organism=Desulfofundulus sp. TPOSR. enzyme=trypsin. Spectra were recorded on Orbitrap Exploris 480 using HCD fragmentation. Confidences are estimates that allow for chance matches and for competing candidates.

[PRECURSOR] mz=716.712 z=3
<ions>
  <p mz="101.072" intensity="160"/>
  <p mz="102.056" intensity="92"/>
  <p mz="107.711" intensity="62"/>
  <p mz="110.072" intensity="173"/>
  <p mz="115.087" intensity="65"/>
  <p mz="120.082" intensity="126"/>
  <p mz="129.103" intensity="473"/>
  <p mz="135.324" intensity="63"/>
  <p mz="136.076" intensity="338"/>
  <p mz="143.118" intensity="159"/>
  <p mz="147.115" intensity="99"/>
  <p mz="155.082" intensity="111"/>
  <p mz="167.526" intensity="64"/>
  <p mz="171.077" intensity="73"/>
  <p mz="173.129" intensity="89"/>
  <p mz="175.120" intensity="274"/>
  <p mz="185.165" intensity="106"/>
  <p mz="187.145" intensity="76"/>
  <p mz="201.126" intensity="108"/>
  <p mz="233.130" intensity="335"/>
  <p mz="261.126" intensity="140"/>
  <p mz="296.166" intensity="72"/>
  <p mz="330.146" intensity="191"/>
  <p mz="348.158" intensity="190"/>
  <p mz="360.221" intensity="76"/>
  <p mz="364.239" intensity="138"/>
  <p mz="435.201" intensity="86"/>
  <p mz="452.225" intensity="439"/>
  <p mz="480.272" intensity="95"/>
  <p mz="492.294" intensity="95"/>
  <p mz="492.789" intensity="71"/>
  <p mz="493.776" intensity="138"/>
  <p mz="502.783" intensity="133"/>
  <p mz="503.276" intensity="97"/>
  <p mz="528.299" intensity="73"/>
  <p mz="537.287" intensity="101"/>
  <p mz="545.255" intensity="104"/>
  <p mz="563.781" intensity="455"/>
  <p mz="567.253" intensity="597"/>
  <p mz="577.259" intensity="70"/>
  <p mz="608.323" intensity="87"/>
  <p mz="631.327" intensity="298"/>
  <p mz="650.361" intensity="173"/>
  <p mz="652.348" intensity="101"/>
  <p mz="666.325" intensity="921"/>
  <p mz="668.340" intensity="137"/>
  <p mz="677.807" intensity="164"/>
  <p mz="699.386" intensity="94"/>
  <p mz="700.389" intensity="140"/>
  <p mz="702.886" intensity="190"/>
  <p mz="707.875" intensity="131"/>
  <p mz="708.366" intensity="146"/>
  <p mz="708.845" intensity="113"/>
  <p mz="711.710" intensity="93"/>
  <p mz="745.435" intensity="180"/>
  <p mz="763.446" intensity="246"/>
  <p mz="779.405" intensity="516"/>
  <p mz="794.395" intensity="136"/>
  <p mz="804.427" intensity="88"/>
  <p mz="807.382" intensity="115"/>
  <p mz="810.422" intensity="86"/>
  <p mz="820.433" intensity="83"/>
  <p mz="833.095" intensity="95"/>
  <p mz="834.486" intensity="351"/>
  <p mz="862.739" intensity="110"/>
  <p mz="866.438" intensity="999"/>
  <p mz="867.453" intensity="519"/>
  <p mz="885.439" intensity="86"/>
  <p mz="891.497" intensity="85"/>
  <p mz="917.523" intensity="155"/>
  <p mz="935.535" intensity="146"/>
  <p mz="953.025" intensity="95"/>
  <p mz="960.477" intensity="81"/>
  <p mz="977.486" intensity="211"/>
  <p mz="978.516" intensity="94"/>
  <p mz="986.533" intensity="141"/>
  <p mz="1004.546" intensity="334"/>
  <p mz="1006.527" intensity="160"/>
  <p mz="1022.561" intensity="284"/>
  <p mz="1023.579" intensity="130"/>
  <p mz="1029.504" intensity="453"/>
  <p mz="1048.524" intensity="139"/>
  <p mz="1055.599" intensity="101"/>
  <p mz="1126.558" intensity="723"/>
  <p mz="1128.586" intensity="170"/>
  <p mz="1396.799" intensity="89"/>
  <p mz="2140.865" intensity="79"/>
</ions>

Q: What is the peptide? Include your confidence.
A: LIHQGTIATSPYSLVDYNR, 0.99

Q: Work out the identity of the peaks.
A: y7 866.438 | y5 666.325 | y9 1126.558 | y4 567.253 | y6 779.405 | y9^2 563.781 | y8 1029.504 | y3 452.225 | b8 834.486 | imm Y 136.076 | internal-PY-CO 233.130 | b10-H2O 1004.546 | b10 1022.561 | y1 175.120 | b7 763.446 | internal-SPY-H2O 330.146 | internal-SPY 348.158 | b7-H2O 745.435 | b6 650.361 | imm H 110.072 | imm Q 101.072 | b9-H2O 917.523 | b9 935.535 | internal-PY 261.126 | b3 364.239 | b10-H2O^2 502.783 | b10-NH3^2 503.276 | b4 492.294 | y3-NH3 435.201

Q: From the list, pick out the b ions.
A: b3, b4, b6, b7, b8, b9 and b10.

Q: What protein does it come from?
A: Aspartyl/glutamyl-tRNA(Asn/Gln) amidotransferase subunit B (gatB, A0A1M6ITQ7, Desulfofundulus thermosubterraneus), residues 131 to 149.